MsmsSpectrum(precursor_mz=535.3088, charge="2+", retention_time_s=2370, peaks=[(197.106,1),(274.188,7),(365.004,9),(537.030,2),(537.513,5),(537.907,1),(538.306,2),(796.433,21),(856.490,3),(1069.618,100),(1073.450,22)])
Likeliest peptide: GRPVLSADVR (0.60)
Explained peaks: y2 = 274.19, y8 = 856.49, b8 = 796.43, b2-NH3 = 197.11, parent = 1069.62

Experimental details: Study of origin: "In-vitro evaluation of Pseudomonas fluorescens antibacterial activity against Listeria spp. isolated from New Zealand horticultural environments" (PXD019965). Species of origin: Pseudomonas fluorescens. Sample conditions: material: cells; medium: BHI broth; time: 24 h growth; extract: whole-cell lysate, tryptic digest. The proteins had been digested by trypsin. Acquisition was done on TripleTOF 6600.